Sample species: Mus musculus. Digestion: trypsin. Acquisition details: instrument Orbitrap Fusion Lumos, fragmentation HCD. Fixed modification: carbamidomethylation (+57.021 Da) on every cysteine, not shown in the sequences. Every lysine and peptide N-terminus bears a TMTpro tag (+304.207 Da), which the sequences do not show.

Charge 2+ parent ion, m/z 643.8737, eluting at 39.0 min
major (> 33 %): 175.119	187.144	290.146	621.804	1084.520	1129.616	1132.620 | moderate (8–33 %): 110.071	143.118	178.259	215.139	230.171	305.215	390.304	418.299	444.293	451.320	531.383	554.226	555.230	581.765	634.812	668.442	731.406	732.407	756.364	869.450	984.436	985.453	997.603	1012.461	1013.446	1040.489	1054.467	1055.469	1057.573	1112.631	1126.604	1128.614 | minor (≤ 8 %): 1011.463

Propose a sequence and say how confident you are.
LIHTLDDR
Est. probability: 99%

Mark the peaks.
110.071 Imm-H, 175.119 y1, 290.146 y2, 305.215 cleaved tag, 390.304 a1, 418.299 b1, 531.383 b2, 668.442 b3, 756.364 y6, 869.450 y7, 997.603 b6, 1112.631 b7

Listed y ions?
y1, y2, y6 and y7.